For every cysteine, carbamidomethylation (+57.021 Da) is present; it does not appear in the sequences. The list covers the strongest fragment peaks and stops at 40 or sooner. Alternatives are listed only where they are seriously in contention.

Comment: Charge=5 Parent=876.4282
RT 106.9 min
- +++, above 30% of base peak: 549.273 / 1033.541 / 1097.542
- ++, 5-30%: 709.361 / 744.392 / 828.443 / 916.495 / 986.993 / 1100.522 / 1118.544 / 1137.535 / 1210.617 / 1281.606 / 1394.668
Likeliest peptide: ASPDHPVLVDSYLVGSECEVDAISDGKDVLIPGIM[Oxidation]EHIER - low, 60% or anything else - low, 40%
Neutral mass: 4377.105 Da
Assignments:
y9: 1097.542
y9^2: 549.273
y9-CH4SO: 1033.541
b11-H2O: 1100.522
b12: 1281.606
b11: 1118.544
y10: 1210.617
b9: 916.495
b13: 1394.668

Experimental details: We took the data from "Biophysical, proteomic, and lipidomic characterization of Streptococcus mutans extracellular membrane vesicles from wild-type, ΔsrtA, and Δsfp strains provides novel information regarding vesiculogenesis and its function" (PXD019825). The sample was sourced from Streptococcus mutans serotype C. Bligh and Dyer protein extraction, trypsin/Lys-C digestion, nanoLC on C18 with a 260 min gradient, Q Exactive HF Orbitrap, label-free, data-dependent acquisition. Sample conditions: material: cytoplasmic membrane; medium: Terleckyj defined medium; genotype: sfp deletion. Cleaved with trypsin. The spectra were recorded on Q Exactive HF.